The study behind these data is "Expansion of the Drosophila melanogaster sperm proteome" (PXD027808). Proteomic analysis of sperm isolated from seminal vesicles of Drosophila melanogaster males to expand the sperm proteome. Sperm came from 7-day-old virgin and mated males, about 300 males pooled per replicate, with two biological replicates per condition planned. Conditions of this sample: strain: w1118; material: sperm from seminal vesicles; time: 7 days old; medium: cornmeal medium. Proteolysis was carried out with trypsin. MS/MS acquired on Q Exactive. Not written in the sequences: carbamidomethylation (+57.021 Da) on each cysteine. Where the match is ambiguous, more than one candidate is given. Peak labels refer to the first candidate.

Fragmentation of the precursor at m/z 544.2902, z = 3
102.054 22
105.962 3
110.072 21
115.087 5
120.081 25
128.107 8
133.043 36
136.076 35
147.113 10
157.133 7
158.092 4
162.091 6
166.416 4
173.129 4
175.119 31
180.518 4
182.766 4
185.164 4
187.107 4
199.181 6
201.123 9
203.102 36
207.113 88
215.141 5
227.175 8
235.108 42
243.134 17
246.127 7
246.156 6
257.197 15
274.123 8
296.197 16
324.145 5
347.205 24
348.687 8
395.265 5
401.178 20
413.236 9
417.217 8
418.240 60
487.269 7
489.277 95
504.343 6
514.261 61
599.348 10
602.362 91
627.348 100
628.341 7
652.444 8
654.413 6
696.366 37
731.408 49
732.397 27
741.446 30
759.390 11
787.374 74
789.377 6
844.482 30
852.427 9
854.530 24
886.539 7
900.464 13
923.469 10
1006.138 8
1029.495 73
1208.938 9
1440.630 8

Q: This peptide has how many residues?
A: The peptide is 14 residues long.

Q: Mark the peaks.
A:
y1 +R 175.12
y2 +A 246.16
y3 +T 347.21
y4 +A 418.24
y5 +A 489.28
y6 +L 602.36
y7 +E 731.41
y8 +L 844.48
b3 +RDE 401.18
b4 +I 514.26
b5 +I 627.35
b6 +C 787.37
b7 +L 900.46
b8 +E 1029.50
y1-NH3 158.09
a5 599.35
int. II-CO 199.18
int. II 227.18
int. EI 243.13
int. IC-CO 246.13
int. IC 274.12
Imm-E 102.05
Imm-C(cam) 133.04

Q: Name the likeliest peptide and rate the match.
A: RDEIICLELAATAR
Confidence: confident

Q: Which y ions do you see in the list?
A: y1, y2, y3, y4, y5, y6, y7 and y8.

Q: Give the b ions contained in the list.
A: b3, b4, b5, b6, b7 and b8.